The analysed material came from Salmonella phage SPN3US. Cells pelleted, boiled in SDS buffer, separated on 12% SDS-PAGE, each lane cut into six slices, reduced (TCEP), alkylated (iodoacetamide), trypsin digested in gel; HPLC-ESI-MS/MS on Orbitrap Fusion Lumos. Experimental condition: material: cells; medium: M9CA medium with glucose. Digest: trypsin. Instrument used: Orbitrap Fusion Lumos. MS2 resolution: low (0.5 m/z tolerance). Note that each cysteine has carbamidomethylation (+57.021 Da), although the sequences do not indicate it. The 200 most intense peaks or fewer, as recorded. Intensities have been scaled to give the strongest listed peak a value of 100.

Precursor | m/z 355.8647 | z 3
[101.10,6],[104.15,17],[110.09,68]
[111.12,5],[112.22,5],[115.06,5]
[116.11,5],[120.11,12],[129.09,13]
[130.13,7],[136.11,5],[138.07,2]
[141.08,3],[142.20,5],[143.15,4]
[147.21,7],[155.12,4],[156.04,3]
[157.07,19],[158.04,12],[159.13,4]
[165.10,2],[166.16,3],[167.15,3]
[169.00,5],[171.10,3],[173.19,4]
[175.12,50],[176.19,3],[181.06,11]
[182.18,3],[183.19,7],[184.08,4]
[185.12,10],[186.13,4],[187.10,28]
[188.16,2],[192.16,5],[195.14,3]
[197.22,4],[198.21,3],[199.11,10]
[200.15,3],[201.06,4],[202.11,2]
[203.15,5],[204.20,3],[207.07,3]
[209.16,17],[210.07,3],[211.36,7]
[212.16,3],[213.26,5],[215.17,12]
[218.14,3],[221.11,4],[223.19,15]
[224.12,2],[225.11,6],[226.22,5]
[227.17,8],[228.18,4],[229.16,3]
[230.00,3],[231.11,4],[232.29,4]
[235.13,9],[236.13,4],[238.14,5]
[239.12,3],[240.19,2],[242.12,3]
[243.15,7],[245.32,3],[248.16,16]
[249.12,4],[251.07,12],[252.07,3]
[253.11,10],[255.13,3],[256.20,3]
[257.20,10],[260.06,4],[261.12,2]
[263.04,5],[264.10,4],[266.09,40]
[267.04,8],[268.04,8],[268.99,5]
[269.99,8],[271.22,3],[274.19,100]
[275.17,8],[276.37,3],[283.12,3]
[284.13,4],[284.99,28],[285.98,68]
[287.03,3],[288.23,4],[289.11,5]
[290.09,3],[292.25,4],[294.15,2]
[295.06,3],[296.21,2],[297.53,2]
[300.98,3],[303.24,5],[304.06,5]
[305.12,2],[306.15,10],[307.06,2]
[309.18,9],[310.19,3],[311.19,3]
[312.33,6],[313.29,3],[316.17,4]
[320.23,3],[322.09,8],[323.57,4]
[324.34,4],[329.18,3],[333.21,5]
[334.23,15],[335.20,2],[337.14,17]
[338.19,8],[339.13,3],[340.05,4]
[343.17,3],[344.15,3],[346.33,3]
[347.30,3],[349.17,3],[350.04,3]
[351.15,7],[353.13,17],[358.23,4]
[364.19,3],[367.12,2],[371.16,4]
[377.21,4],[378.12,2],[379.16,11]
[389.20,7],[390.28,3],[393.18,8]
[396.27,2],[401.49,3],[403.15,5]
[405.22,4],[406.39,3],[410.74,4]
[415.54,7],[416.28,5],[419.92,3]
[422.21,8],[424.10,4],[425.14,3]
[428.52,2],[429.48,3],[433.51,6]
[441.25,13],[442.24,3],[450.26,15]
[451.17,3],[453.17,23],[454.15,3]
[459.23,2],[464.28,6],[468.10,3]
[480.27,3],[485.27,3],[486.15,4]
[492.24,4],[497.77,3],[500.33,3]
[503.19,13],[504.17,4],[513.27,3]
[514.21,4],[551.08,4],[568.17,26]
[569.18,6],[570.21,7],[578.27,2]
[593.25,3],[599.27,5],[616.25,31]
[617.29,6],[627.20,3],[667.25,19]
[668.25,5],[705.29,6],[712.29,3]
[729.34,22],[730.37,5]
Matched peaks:
175.12,y1 +R
274.19,y2 +V
389.20,y3 +D
503.19,y4 +N
616.25,y5 +I
729.34,y6 +I
129.09,b2 +AG
337.14,b4 +AH
450.26,b5 +I
157.07,y1-18
257.20,y2-17
110.09,imm. H
451.17,b5 isotope
504.17,y4 isotope
617.29,y5 isotope
730.37,y6 isotope
Call: AGAHIINDVR (firm)
Modified residues: none | Theoretical neutral mass: 1064.5727 Da | Bond coverage: 7 of 9 | Order taken from the database: A1-G2, A3-H4